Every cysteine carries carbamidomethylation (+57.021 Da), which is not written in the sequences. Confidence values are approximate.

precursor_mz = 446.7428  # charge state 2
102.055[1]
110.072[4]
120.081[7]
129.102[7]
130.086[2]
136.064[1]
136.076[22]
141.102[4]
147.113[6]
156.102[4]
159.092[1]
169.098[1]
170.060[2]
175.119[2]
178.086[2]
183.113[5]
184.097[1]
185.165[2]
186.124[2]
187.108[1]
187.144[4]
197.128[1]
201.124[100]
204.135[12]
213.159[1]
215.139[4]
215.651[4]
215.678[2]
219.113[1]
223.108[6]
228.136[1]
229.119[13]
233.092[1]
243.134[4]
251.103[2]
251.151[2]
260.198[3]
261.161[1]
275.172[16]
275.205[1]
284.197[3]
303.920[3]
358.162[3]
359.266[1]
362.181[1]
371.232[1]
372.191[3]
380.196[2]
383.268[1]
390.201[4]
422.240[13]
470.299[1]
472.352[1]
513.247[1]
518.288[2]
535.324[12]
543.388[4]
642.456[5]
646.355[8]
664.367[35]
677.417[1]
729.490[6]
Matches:
1. DIELFAGK: 99%
Molecular formula: C41H65N9O13 | Calculated monoisotopic mass: 891.4702 Da | Explained intensity: 70% | Cleavages seen: 6 of 7 | Source protein: Epidermal growth factor receptor kinase substrate 8-like protein 3 (Eps8l3, Q91WL0) | Location: 255-262 | Protein's organism: Mus musculus | Observed mass: 891.471 Da | Residues whose order the peaks leave open: D1-I2
Labelled peaks:
mz,ion
102.055,imm. E
120.081,imm. F
129.102,y1-H2O
130.086,y1-NH3
147.113,y1
186.124,y2-H2O
187.108,y2-NH3
201.124,a2
204.135,y2
215.139,int IE-CO
219.113,int FA
229.119,b2
243.134,int IE
261.161,int LF
275.172,y3
358.162,b3
372.191,int ELF-H2O
390.201,int ELF
422.240,y4
535.324,y5
646.355,y6-H2O
664.367,y6

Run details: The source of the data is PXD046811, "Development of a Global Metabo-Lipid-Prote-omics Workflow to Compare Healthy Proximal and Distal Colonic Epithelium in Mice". The sample was obtained from Mus musculus. Conditions of this sample: genotype: wild type; health: healthy. Cleavage enzyme: trypsin. For these measurements the instrument was Q Exactive HF-X and fragmentation was done by HCD.